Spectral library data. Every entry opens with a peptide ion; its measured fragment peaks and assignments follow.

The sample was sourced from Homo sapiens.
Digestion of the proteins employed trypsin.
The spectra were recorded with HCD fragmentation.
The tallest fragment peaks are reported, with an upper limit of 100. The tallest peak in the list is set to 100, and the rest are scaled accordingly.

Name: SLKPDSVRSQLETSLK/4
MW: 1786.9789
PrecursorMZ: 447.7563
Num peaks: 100
101.072 2 immonium Q
102.056 17 immonium E
103.040 2
110.072 4
120.082 23
127.087 3
129.103 100 y1-H2O
130.051 2
130.087 18 y1-NH3
136.077 4
147.114 32 y1
159.114 8
166.087 4
167.021 3
173.129 44 a2
185.093 3
187.109 3
189.088 2
191.119 11
201.124 10 b2
207.114 4
213.090 3
215.140 2
219.114 9
219.150 7
226.156 2
235.110 3
242.187 6 y2-H2O
244.166 5
258.146 2
260.198 13 y2
276.158 3
282.110 2 int. PDS-H2O
284.163 2
300.120 4 int. PDS
308.174 2
311.209 2 b3-H2O
329.221 3 b3
347.231 11 y3
357.539 4
360.887 2
361.029 2
362.028 6
409.913 3
427.233 2
430.268 2 y4-H2O
435.744 5
449.742 8
455.756 2
475.262 2
485.770 3 b9(2+)
486.292 3
487.268 2 y13(3+)
492.292 3
494.286 7
499.294 4
504.271 2
506.287 3
518.283 3
523.958 4
524.293 6
529.964 5 y14(3+)
530.300 7 y14(3+)+i
535.807 4
540.797 5 b10-H2O(2+)
541.296 9 b5
547.294 6
549.801 27 b10(2+)
555.292 3 int. PDSVR
558.304 3
559.313 11 y5-H2O
563.289 11
577.322 12 y5
580.840 2 y10(2+)
592.352 8
597.833 3 b11-NH3(2+)
606.344 6 b11(2+)
613.864 4
614.365 11
615.355 3 y11-H2O(2+)
624.356 4 y11(2+)
628.338 2 b6
659.354 3
660.379 4
676.371 4
681.870 4 y12(2+)
712.381 2 b13-H2O(2+)
712.878 3 b13-NH3(2+)
721.393 6 b13(2+)
721.889 10 y13-NH3(2+)
724.394 2
730.395 24 y13(2+)
742.389 7
770.382 20
795.423 2
855.471 5
883.468 7
898.477 3
910.501 4
1012.511 3
Reliability: very strong

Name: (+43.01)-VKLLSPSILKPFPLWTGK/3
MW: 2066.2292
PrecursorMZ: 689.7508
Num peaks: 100
147.113 4 y1
157.097 3 int. SP-CO
159.092 9 immonium W
167.081 3 int. SP-H2O
173.129 2 int. LS-CO
183.149 4 int. PL-CO
185.092 11 int. SP
186.124 4 y2-H2O
199.180 17 int. LL-CO
200.103 10
201.123 4 int. LS
204.134 19 y2
211.143 2 int. PL
217.133 3 int. PF-CO
226.155 12 int. KP
227.175 14 int. LL
228.171 12
240.171 13 b4-H2O(2+)
242.186 10 int. KL
245.128 4 int. PF
254.113 9 int. SPS-H2O
254.149 42 b2-NH3
268.165 9
270.181 7
271.176 68 b2
272.124 2 int. SPS
280.165 13 int. LSP-H2O
285.193 3
286.178 2
296.197 2 int. LLS-H2O
298.176 17 int. LSP
305.182 29 y3
313.186 4
314.208 4 int. LLS
339.200 3
345.211 3
358.212 2 int. FPL
367.195 8
367.233 17 b3-NH3
381.247 3
383.262 8
384.260 24 b3
385.206 7 int. LSPS
397.222 4 int. PLW
411.261 16 int. LLSP
436.257 2
453.279 2
455.263 2 int. PFPL
480.278 12
491.261 21 y4
498.291 15
537.310 4 y9(2+)
539.356 9 int. PSILK
564.335 2
567.350 2 b5-NH3
575.353 2
583.371 3
584.372 3 b5
586.286 2
593.368 4
611.372 8
611.995 2
626.384 2
641.350 3
642.382 3
642.728 7
676.087 3
701.396 44 y6
742.436 53 y13(2+)
751.435 7 b7-NH3
768.453 3 b7
769.447 2
776.942 3 y14-H2O(2+)
777.448 3 y14-H2O(2+)+i
785.953 53 y14(2+)
793.415 2
812.990 4
842.492 38 y15(2+)
844.995 3
848.464 8 y7
852.547 3
863.495 2
870.493 7
890.538 6
899.037 78 y16(2+)
927.506 3 y8-H2O
945.517 100 y8
976.070 10
985.090 3
1011.446 4
1073.620 26 y9
1180.703 3
1186.700 18 y10
1266.704 2
1300.774 2
1483.847 15
1484.880 12
1570.898 3 y14
1571.883 4
1604.182 3
Reliability: very strong

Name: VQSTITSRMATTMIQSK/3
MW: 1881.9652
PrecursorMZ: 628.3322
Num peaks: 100
101.072 17 immonium Q
102.056 16
104.054 6 immonium M
110.072 10
117.103 46
120.082 11
129.103 40 y1-H2O
130.087 29 y1-NH3
131.119 5
136.076 15
147.114 54 y1
152.072 3
167.082 5
169.135 3
171.077 5
171.114 5
173.130 8
175.120 3
181.097 9
183.114 3
185.093 3
185.167 3
187.145 5
189.089 3
194.083 10
199.109 7
199.182 9
200.140 5 a2
201.125 14
211.109 30 b2-NH3
213.089 10
215.141 5
216.099 6
216.136 6 y2-H2O
226.120 5
228.135 45 b2
234.146 29 y2
242.151 9
262.142 16
284.162 3
315.168 5 b3
330.186 8
341.185 8
344.194 9 y3-H2O
345.177 12 y3-NH3
359.151 3
359.195 69
362.206 13 y3
459.248 7
470.228 10
470.775 3
475.292 9 y4
488.239 5
527.316 6
570.833 8
573.281 5
583.626 3
583.968 3
589.307 14 y5-NH3
606.348 22
610.368 5
622.342 7
623.004 12
641.869 47
672.359 3
677.847 19 y12(2+)
684.412 8
693.287 3
698.412 32
707.383 3 y6
734.397 12 y13(2+)
748.932 19
762.932 93
770.459 3
784.917 16 y14(2+)
798.447 8
806.410 9
808.427 7 y7
810.417 5
819.427 6 y15-H2O(2+)
819.929 9 y15-H2O(2+)+i
828.431 100 y15(2+)
848.441 3
868.975 14
870.945 7
877.972 3
883.949 19 y16-NH3(2+)
885.555 4
886.536 7
892.463 12 y16(2+)
923.518 5
949.478 3
1050.532 5
1051.521 3
1181.576 11
1266.662 8
1294.653 11
1295.674 9
1296.643 3
1422.714 8
Reliability: very strong